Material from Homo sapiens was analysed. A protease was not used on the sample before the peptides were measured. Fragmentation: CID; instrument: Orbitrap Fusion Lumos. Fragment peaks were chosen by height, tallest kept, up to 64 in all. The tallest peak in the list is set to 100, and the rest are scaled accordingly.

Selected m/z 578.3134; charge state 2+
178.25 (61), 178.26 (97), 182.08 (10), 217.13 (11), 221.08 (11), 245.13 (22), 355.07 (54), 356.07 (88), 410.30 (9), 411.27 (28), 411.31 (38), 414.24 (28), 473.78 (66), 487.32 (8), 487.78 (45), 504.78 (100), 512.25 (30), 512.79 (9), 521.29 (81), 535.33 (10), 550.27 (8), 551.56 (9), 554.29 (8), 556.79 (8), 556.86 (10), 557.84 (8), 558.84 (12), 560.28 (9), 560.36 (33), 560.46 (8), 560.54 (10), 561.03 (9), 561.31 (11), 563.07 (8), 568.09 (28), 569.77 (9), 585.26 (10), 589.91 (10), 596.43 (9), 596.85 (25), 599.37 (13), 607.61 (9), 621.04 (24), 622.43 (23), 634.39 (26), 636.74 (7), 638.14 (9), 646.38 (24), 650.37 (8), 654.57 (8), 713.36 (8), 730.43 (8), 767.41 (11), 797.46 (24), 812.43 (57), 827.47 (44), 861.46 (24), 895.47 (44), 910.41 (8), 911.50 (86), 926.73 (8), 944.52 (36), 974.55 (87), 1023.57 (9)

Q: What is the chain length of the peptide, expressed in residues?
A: Number of residues: 9.

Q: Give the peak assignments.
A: 182.08 (y1); 217.13 (a2); 245.13 (b2); 487.78 (b8^2); 504.78 (y8^2); 599.37 (b5); 713.36 (y5); 812.43 (y6); 861.46 (b7); 911.50 (y7); 974.55 (b8)

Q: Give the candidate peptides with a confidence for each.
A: FPVVRDFLY
Est. probability: 99%
Other contenders: none

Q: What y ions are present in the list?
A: y1, y5, y6, y7 and y8.

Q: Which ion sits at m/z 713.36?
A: You are looking at y5 at m/z 713.36, which corresponds to the last 5 residues (RDFLY), charge 1+.